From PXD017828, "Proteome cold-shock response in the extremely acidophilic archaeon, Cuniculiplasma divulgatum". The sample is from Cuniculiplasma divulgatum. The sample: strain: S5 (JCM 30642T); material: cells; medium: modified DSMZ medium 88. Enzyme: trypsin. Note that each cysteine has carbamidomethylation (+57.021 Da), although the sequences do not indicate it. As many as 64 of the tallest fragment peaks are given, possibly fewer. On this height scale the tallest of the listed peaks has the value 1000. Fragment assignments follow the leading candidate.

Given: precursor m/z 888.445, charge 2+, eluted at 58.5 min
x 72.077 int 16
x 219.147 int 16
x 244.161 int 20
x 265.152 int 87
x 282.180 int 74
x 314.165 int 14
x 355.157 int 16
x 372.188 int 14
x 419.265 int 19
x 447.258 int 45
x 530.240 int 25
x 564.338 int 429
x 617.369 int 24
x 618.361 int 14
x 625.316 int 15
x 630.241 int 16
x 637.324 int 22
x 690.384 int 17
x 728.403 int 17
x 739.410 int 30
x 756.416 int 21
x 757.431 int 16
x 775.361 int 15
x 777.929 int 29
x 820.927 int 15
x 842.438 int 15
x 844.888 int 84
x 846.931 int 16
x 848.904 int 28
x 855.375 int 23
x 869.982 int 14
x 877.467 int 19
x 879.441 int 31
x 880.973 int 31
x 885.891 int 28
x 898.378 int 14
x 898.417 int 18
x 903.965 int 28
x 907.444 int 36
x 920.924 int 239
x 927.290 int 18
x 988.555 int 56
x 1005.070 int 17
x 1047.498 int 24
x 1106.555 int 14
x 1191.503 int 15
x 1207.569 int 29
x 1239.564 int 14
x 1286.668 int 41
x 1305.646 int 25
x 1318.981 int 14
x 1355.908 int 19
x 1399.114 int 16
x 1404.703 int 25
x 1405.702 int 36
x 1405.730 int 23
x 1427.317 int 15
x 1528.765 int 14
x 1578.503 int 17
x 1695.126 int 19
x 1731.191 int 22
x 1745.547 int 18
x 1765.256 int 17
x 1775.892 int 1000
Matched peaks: y2 = 244.161, b4-NH3 = 355.157, b4 = 372.188, y5 = 617.369, parent-H2O 2+ = 879.441, b9-NH3 = 898.378, b12-NH3 = 1239.564, y12 = 1404.703, y12 iso1 = 1405.702, parent = 1775.892
Peptide candidates:
* INGSPETESMIPLYPK (60%)